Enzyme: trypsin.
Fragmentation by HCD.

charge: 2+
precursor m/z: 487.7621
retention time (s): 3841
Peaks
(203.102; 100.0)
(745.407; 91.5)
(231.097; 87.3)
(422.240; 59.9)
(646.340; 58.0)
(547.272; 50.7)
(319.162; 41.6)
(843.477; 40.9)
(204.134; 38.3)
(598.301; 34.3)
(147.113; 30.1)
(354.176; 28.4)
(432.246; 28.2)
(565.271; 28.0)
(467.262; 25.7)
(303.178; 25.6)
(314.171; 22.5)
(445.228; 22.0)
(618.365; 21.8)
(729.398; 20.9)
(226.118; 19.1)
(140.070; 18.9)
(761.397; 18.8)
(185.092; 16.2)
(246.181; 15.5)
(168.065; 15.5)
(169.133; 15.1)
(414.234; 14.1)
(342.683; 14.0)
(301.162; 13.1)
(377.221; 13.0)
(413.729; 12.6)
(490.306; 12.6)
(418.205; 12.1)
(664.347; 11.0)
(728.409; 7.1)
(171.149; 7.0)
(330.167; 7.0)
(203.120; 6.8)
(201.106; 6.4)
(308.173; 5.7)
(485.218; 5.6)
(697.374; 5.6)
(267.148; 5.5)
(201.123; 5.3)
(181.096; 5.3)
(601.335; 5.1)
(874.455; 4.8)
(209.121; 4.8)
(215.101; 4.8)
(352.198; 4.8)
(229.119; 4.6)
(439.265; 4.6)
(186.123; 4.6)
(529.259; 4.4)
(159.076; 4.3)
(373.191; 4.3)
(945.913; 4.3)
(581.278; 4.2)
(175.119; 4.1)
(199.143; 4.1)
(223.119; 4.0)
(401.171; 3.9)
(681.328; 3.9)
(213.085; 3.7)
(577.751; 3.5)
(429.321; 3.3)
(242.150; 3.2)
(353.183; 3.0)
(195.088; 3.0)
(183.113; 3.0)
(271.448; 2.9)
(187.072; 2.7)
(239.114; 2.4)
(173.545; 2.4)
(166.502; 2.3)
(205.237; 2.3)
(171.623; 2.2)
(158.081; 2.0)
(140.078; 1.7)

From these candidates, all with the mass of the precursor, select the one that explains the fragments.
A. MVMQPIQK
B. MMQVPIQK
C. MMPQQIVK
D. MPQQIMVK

Option D, MPQQIMVK. Counting the matched b and y ions gives 3 for A, 3 for B, 4 for C and 9 for D.

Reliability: 0.99
Identified fragments:
| m/z | ion |
|---|---|
| 147.113 | y1 |
| 246.181 | y2 |
| 377.221 | y3 |
| 490.306 | y4 |
| 618.365 | y5 |
| 843.477 | y7 |
| 422.240 | y7 2+ |
| 485.218 | b4 |
| 598.301 | b5 |
| 601.335 | y5-NH3 |
| 729.398 | y6-NH3 |
| 413.729 | y7-NH3 2+ |
| 581.278 | b5-NH3 |
| 201.106 | a2 |
| 354.176 | int. PQQ |
| 373.191 | int. QIM |
| 467.262 | int. PQQI |
| 697.374 | int. PQQIMV |
Probably co-isolated: TEVVDIDGK, 2+, precursor 488.25. Ions: y2 204.134, b2 231.097, y3 319.162, b3 330.167, y4 432.246, y5 547.272, y6 646.340, y7 745.407, y8 874.455